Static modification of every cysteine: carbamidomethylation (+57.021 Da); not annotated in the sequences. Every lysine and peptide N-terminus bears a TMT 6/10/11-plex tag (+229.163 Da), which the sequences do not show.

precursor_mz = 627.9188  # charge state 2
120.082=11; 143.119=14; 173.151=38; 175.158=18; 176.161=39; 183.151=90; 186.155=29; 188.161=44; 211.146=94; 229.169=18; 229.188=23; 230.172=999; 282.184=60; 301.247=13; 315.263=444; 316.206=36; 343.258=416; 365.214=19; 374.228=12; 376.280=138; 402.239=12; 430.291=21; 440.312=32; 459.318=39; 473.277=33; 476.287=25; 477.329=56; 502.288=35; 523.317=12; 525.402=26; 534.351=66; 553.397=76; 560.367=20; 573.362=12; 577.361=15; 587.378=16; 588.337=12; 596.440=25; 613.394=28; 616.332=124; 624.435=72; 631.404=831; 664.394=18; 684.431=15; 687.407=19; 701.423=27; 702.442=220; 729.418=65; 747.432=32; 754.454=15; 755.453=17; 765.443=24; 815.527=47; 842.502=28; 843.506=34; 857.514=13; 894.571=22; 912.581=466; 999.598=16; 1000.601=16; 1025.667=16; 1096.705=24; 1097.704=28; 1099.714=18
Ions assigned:
230.172 whole tag
631.404 y4
912.581 y7
315.263 a1
343.258 b1
702.442 y5
376.280 y1
211.146 internal-PL
183.151 internal-PL-CO
553.397 b3
624.435 b4
534.351 y3
282.184 internal-PLA
477.329 y2
815.527 y6
459.318 y2-H2O
316.206 y4²⁺
440.312 b2
613.394 y4-H2O
525.402 a3
596.440 a4
894.571 y7-H2O
684.431 y5-H2O
Sequence: IPLAPGTK (almost certain)
Molecular formula: C53[13C]8H105N11[15N]2O14 | Calculated mass: 1253.8113 Da | Precursor mass error: +9.4 ppm | Species: Desulfitobacterium hafniense | Order not fixed by the main ion series: none

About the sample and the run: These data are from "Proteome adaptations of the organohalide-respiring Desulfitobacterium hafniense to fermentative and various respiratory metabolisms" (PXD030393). This one is from Desulfitobacterium hafniense DCB-2. Experimental condition: strain: DCB-2; material: cells; extract: OFF-Gel peptide fraction; fraction: 12. Enzymatic digestion was performed using trypsin. Note that the data were acquired on Orbitrap Fusion Lumos with HCD fragmentation.